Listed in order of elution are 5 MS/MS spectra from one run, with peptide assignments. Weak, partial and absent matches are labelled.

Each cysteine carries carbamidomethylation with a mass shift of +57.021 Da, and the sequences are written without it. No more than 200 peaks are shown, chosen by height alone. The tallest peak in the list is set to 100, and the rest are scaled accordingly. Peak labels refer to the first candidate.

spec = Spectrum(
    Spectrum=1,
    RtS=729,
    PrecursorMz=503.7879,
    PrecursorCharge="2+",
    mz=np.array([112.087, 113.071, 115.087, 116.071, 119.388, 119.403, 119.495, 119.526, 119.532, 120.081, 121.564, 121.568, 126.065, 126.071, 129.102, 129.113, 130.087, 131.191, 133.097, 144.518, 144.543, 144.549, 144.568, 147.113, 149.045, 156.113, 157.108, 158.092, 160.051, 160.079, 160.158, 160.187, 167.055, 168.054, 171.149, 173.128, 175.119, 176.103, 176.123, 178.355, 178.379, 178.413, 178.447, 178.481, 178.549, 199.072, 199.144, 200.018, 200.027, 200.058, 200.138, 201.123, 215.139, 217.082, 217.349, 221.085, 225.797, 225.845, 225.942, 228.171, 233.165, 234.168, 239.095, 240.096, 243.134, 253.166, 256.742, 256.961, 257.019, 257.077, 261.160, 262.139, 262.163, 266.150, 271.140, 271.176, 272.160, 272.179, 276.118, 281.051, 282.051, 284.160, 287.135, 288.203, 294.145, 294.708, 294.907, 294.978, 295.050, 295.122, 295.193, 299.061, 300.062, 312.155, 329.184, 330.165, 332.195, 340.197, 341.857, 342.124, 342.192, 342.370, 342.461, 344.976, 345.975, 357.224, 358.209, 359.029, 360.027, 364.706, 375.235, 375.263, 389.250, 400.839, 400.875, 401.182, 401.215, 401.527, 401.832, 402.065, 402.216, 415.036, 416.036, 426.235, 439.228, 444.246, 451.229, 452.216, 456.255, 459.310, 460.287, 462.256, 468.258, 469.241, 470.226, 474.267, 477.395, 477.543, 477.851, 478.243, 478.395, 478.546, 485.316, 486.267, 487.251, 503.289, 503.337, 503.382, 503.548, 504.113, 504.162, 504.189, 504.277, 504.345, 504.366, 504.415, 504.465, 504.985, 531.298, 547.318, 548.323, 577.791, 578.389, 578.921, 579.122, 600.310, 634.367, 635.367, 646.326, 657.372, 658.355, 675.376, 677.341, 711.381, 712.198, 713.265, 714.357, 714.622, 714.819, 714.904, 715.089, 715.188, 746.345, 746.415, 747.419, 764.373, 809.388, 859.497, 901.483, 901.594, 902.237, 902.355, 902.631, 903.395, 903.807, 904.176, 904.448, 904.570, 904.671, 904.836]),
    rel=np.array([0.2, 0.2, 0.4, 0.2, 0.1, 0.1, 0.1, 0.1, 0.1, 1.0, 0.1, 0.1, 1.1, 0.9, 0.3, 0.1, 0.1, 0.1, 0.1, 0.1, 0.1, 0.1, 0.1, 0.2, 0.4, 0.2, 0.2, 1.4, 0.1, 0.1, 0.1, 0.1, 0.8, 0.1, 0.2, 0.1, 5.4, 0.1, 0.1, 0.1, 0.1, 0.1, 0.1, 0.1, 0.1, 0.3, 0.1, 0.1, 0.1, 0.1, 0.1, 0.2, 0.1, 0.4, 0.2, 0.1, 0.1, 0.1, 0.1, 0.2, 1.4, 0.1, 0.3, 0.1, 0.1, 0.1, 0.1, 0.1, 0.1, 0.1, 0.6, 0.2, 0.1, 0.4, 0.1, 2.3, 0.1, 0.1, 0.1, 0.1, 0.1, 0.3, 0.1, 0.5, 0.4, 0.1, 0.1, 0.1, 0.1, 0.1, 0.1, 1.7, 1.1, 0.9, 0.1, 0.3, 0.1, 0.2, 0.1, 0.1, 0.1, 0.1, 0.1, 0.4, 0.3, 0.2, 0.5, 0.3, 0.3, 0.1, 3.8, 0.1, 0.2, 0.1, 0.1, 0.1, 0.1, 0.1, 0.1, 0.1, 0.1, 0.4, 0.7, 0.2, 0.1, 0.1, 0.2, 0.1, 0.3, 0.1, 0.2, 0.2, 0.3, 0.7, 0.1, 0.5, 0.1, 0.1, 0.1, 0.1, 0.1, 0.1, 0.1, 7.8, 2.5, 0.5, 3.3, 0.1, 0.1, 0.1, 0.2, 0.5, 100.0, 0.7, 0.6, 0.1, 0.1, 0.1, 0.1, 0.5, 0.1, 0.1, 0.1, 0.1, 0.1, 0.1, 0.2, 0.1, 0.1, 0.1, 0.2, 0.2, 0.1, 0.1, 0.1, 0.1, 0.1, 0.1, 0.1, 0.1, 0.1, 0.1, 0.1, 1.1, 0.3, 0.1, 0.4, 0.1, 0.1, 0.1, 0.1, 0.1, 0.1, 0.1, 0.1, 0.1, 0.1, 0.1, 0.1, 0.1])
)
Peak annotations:
  147.113 y1
  389.250 y2
  460.287 y3
  547.318 y4
  675.376 y5
  746.415 y6
  859.497 y7
  261.160 b2
  332.195 b3
  129.102 y1-H2O
  130.087 y1-NH3
  657.372 y5-H2O
  658.355 y5-NH3
  329.184 y5-H2O^2
  364.706 y6-H2O^2
  600.310 b6-H2O
  233.165 a2
  120.081 imm. F
  234.168 a2 iso1
  262.163 b2 iso1
  548.323 y4 iso1
  747.419 y6 iso1
Assignment: FLAQSAK[GG]K
Confidence in the match: 0.90
Other contenders: none

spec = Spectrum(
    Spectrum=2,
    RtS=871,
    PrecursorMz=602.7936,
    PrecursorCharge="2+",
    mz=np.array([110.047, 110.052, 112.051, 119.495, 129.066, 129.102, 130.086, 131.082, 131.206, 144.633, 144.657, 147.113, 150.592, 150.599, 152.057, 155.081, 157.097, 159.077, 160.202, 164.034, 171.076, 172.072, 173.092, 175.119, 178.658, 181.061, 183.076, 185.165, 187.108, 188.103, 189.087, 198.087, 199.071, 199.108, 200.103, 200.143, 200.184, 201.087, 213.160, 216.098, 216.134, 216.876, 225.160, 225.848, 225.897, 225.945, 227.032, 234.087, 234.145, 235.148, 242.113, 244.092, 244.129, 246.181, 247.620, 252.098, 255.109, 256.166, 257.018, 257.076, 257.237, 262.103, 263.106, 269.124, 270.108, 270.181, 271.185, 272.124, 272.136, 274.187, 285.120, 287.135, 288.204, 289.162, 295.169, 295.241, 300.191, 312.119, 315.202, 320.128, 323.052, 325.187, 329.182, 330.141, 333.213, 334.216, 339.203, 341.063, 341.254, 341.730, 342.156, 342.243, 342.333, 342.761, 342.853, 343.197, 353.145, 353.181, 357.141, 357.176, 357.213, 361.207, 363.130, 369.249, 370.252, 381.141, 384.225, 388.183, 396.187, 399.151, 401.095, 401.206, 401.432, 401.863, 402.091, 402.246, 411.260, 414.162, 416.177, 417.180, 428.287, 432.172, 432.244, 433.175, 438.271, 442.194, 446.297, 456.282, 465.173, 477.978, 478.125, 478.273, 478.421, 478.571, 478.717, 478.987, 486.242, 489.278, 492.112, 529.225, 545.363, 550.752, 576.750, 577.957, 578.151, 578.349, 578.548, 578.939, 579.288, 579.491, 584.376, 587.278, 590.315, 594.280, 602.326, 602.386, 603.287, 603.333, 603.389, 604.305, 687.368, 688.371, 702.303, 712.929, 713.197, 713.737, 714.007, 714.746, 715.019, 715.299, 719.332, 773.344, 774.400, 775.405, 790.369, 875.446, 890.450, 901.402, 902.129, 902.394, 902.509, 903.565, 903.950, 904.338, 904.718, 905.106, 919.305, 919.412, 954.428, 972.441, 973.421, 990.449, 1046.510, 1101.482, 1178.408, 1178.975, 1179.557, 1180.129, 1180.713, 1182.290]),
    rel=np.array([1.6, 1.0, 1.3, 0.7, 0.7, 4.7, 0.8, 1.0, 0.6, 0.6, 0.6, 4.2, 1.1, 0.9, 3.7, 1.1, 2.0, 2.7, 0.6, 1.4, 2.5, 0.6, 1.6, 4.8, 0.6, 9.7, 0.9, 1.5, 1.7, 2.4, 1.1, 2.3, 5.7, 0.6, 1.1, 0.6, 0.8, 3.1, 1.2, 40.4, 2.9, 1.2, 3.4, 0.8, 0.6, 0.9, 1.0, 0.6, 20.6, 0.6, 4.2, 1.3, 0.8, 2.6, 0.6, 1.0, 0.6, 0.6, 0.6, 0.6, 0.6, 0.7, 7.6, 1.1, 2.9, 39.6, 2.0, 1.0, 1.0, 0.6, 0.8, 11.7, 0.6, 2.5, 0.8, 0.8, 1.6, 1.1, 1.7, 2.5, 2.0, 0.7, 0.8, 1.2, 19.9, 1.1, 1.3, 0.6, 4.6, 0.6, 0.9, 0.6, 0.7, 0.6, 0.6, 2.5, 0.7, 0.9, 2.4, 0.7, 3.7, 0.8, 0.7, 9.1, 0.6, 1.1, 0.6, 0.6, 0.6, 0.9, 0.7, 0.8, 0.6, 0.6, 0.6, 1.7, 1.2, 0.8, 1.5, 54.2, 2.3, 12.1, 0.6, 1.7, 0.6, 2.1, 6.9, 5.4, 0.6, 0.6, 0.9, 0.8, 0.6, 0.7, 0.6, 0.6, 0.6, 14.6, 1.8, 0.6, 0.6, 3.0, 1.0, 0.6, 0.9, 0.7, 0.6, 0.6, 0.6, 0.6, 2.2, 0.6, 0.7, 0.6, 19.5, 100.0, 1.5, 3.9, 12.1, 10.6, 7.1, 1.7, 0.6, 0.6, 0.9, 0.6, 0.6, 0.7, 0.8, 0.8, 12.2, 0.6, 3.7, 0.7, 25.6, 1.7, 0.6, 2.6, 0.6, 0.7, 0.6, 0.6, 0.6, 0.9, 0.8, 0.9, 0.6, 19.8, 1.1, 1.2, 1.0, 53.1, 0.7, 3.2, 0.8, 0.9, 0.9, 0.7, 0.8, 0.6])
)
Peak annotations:
  147.113 y1
  246.181 y2
  361.207 y3
  432.244 y4
  590.315 y6
  687.368 y7
  774.400 y8
  875.446 y9
  1046.510 y11
  159.077 b2
  216.098 b3
  330.141 b4
  702.303 b8
  773.344 b9
  129.102 y1-H2O
  130.086 y1-NH3
  343.197 y3-H2O
  486.242 y10-H2O^2
  198.087 b3-H2O
  414.162 b5-NH3
  131.082 a2
  188.103 a3
  594.280 prec-NH3^2
  688.371 y7 iso1
  775.405 y8 iso1
Assignment: TGGNTSPSAADVK
Confidence in the match: 0.80
Other contenders: none

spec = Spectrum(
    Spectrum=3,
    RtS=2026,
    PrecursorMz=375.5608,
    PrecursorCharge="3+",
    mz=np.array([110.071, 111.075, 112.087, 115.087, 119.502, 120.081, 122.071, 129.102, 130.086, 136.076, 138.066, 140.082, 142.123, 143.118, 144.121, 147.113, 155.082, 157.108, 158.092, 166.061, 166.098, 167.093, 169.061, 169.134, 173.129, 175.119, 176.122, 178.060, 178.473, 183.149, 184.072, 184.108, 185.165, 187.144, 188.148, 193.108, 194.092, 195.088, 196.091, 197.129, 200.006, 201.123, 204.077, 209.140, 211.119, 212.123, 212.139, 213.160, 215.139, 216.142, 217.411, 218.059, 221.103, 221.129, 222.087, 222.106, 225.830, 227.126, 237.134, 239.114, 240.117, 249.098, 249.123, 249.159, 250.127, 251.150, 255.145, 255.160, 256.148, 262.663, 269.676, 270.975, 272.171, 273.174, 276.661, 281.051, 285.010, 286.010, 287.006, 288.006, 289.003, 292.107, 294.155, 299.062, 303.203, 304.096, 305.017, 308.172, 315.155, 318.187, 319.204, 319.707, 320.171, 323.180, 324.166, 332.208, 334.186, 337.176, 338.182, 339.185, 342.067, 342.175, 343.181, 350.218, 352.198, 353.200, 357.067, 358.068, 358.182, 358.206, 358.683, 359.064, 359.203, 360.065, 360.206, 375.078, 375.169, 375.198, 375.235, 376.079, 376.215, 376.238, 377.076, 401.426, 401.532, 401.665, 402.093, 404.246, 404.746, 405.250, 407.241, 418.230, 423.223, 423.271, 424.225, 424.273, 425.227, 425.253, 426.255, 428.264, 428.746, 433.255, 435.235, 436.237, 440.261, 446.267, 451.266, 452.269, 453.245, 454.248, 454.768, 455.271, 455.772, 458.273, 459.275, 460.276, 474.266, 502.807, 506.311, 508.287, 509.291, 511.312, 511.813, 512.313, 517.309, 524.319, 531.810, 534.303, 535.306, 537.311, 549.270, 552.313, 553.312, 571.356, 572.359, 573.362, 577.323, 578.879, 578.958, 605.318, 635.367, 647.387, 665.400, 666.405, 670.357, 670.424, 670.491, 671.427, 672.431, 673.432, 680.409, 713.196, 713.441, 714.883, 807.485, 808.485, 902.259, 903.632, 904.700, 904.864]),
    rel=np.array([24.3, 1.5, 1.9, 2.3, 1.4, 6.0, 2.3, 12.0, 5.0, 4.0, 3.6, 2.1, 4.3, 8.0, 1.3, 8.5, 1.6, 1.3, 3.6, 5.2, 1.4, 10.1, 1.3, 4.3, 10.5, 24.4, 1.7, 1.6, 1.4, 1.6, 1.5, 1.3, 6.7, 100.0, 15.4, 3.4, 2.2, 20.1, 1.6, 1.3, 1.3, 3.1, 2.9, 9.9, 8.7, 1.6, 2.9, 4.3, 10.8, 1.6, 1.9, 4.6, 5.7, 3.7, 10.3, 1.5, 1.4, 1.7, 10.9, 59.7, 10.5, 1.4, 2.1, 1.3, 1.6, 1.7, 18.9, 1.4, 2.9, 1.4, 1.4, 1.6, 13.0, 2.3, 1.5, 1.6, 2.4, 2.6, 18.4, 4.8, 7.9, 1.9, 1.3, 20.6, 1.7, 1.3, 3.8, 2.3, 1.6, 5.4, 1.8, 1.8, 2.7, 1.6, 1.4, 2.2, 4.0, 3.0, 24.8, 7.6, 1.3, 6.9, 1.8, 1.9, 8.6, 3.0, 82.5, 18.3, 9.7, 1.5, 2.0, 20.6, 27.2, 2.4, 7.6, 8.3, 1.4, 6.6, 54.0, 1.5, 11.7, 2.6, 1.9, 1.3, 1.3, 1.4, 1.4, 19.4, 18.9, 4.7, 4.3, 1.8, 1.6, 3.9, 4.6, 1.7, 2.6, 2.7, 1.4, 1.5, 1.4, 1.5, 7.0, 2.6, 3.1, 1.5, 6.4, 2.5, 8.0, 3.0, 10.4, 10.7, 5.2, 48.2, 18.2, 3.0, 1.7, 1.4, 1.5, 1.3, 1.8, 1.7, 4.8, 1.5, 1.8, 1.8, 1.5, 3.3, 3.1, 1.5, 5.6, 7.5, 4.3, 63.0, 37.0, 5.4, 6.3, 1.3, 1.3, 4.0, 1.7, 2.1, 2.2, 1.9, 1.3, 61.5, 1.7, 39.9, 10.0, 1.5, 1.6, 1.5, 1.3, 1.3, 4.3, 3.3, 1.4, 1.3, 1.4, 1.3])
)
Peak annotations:
  175.119 y1
  272.171 y2
  359.203 y3
  458.273 y4
  571.356 y5
  670.424 y6
  807.485 y7
  404.246 y7^2
  454.768 y8^2
  511.312 y9^2
  215.139 b2
  453.245 b4
  227.126 b4^2
  552.313 b5
  276.661 b5^2
  665.400 b6
  157.108 y1-H2O
  158.092 y1-NH3
  255.145 y2-NH3
  342.175 y3-NH3
  440.261 y4-H2O
  221.129 y4-NH3^2
  197.129 b2-H2O
  435.235 b4-H2O
  534.303 b5-H2O
  647.387 b6-H2O
  187.144 a2
  425.253 a4
  524.319 a5
  185.165 internal VI-CO
  209.140 internal HV-CO
  211.119 internal TH-CO
  213.160 internal VI
  221.103 internal TH-H2O
  237.134 internal HV
  239.114 internal TH
  320.171 internal THV-H2O
  334.186 internal LTH-H2O
  338.182 internal THV
  350.218 internal HVI
  352.198 internal LTH
  451.266 internal LTHV
  110.071 imm. H
  112.087 imm. R-NH3
  111.075 imm. H iso1
  176.122 y1 iso1
  188.148 a2 iso1
  212.123 internal TH-CO iso1
  216.142 b2 iso1
  222.106 internal TH-H2O iso1
  240.117 internal TH iso1
  256.148 y2-NH3 iso1
  273.174 y2 iso1
  339.185 internal THV iso1
  343.181 y3-NH3 iso1
  353.200 internal LTH iso1
  360.206 y3 iso1
  404.746 y7^2 iso1
  405.250 y7^2 iso2
  426.255 a4 iso1
  436.237 b4-H2O iso1
  452.269 internal LTHV iso1
  454.248 b4 iso1
  455.271 y8^2 iso1
  455.772 y8^2 iso2
  459.275 y4 iso1
  460.276 y4 iso2
  511.813 y9^2 iso1
  512.313 y9^2 iso2
  535.306 b5-H2O iso1
  553.312 b5 iso1
  572.359 y5 iso1
  573.362 y5 iso2
  666.405 b6 iso1
  671.427 y6 iso1
  672.431 y6 iso2
  673.432 y6 iso3
  808.485 y7 iso1
Assignment: TLTHVIVSPR with an M+2 precursor
Confidence in the match: 0.99
Other contenders: none

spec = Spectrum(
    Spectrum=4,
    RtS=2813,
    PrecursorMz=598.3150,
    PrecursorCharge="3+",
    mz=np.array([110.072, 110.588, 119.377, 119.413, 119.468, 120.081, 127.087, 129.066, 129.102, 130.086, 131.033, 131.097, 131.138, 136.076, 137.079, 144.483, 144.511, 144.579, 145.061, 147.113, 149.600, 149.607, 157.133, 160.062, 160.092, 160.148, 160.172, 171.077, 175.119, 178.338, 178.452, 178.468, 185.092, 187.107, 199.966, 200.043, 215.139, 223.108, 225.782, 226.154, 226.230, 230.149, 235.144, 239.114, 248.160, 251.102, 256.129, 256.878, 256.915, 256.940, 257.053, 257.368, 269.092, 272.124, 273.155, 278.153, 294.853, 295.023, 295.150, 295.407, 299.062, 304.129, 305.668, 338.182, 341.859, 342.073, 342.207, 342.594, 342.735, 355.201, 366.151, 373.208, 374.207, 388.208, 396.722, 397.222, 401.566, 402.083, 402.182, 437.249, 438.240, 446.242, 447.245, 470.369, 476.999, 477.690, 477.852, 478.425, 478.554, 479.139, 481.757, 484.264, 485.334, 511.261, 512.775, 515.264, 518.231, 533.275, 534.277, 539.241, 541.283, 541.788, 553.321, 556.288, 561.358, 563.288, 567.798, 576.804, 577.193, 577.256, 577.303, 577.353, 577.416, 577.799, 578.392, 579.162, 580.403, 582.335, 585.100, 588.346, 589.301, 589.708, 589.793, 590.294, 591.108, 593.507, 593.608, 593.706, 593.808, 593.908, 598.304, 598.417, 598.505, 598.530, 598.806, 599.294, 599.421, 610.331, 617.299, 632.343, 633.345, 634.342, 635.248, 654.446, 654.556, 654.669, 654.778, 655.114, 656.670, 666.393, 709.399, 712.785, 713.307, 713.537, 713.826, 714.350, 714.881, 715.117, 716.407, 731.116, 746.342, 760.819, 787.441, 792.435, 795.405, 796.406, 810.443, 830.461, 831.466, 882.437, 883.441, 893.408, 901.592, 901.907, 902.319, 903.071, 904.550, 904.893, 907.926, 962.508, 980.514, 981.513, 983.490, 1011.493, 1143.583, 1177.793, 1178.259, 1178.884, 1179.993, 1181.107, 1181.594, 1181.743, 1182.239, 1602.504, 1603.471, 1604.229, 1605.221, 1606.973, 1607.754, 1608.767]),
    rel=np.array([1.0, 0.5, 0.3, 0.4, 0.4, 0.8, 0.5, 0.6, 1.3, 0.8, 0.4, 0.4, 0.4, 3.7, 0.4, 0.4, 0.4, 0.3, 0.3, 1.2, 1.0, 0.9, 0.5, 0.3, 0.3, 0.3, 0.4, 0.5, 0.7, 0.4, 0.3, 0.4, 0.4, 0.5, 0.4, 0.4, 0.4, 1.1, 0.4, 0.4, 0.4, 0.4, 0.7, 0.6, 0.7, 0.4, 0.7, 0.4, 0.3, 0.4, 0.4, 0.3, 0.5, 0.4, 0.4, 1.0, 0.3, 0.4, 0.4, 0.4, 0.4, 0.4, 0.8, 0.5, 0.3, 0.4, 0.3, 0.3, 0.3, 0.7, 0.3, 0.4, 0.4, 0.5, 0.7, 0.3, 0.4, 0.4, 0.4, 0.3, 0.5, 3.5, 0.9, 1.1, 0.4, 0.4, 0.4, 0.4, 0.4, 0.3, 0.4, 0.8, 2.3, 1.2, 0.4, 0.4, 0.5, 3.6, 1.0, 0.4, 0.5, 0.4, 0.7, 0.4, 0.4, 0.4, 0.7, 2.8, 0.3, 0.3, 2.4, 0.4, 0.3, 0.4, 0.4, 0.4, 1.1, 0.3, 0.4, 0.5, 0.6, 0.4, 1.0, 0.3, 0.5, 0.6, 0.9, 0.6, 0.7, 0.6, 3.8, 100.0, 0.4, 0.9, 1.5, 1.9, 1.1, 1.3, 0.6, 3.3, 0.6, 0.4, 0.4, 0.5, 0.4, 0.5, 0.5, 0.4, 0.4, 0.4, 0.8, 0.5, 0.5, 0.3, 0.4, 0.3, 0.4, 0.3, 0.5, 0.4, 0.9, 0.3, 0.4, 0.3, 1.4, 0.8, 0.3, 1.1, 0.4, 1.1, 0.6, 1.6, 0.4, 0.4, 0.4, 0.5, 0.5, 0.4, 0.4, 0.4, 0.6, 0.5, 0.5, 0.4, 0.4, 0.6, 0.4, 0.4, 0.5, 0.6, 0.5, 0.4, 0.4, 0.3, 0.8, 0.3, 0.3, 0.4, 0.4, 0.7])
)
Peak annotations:
  147.113 y1
  278.153 y2
  446.242 y4
  533.275 y5
  632.343 y6
  795.405 y7
  882.437 y8
  983.490 y9
  145.061 b1
  273.155 b2
  374.207 b3
  511.261 b4
  610.331 b5
  305.668 b5^2
  709.399 b6
  355.201 b6^2
  810.443 b7
  129.102 y1-H2O
  130.086 y1-NH3
  515.264 y5-H2O
  256.129 b2-NH3
  792.435 b7-H2O
  396.722 b7-H2O^2
  980.514 b9-H2O
  1143.583 b10-H2O
  582.335 a5
  338.182 internal THV
  437.249 internal THVV
  110.072 imm. H
  136.076 imm. Y
  137.079 imm. Y iso1
  397.222 b7-H2O^2 iso1
  447.245 y4 iso1
  534.277 y5 iso1
  633.345 y6 iso1
  796.406 y7 iso1
  883.441 y8 iso1
  981.513 b9-H2O iso1
Assignment: [Carbamyl]-TKTHVVTTSYVSPAMK
Confidence in the match: 0.80
Other contenders: none

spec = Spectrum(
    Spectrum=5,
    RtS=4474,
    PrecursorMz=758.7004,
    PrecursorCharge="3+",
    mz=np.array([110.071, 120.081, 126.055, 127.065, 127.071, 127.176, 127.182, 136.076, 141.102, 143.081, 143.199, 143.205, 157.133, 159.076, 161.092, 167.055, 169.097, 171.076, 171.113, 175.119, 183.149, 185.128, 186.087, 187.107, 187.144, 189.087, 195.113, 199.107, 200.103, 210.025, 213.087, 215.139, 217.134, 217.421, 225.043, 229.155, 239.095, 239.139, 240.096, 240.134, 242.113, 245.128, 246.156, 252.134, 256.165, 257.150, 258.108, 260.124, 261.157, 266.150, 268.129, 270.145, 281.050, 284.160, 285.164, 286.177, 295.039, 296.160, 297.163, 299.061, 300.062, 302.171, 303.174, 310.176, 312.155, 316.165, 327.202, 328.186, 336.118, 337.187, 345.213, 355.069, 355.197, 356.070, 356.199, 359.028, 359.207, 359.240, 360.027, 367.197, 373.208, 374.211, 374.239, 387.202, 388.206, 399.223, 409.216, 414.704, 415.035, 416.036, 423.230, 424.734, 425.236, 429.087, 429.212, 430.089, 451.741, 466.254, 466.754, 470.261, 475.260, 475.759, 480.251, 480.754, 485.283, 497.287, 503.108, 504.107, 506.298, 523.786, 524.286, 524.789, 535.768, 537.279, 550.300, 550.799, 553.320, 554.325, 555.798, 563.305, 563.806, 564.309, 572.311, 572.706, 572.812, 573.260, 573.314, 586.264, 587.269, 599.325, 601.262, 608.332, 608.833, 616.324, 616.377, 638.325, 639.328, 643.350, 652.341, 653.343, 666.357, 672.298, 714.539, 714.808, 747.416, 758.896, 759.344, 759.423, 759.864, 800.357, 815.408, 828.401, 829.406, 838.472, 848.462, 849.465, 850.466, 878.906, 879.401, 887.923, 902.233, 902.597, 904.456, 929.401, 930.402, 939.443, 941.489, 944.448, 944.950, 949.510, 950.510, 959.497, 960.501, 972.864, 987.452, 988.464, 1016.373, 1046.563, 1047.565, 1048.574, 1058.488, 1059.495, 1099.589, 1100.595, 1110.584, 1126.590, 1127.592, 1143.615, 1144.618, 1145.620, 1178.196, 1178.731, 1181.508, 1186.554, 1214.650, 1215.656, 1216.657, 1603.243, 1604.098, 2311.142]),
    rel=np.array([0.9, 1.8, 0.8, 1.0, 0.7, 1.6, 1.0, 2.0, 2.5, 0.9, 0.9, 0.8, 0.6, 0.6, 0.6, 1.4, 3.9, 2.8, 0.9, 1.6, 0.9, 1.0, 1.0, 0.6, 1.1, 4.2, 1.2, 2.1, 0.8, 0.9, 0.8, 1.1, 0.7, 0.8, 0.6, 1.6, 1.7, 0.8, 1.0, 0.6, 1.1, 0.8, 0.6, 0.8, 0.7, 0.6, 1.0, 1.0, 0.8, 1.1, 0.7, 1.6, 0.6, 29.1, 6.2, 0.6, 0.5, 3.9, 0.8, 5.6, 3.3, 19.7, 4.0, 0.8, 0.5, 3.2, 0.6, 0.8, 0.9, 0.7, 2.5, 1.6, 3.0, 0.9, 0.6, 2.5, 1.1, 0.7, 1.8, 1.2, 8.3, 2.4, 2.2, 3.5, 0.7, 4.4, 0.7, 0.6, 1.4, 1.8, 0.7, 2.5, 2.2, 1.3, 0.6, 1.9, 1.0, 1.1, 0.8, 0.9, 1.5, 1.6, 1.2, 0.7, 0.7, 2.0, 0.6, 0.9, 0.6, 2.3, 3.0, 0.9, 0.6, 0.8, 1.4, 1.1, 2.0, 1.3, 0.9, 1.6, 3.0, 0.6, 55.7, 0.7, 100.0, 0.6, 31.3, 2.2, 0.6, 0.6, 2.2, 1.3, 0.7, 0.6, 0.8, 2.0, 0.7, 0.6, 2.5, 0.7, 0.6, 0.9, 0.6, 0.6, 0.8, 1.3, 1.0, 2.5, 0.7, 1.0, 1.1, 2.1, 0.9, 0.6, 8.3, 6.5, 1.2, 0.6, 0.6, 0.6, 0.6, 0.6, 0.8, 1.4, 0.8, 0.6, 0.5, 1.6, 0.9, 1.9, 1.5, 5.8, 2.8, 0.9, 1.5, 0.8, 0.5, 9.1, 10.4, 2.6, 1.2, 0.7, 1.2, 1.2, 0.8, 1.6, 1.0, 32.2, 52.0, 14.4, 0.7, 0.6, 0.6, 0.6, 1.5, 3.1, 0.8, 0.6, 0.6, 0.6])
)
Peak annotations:
  374.239 y2
  616.377 y3
  747.416 y4
  959.497 y6
  480.251 y6^2
  944.448 y15^2
  169.097 b2
  316.165 b3
  387.202 b4
  652.341 b7
  815.408 b8
  987.452 b10
  1058.488 b11
  1186.554 b12
  941.489 y6-H2O
  535.768 y7-H2O^2
  141.102 a2
  359.207 a4
  120.081 imm. F
  136.076 imm. Y
  388.206 b4 iso1
  480.754 y6^2 iso1
  653.343 b7 iso1
  944.950 y15^2 iso1
  960.501 y6 iso1
  988.464 b10 iso1
  1059.495 b11 iso1
Assignment: APFAPPAYGDAQEPDMK[GG]K[GG]L
Confidence in the match: 0.40
Other contenders: none

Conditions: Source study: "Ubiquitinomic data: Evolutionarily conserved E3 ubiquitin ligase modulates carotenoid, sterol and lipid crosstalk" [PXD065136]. The origin of the sample is Phaffia rhodozyma. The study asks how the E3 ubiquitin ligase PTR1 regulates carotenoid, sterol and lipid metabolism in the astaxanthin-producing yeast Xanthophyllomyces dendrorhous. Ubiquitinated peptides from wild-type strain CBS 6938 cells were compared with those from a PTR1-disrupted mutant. Conditions of this sample: strain: CBS 6938; material: cells; time: 12 h culture; extract: K-ε-GG ubiquitin remnant peptide enrichment. Proteolytic enzyme: trypsin. Instrument = Q Exactive HF-X; fragmentation = HCD.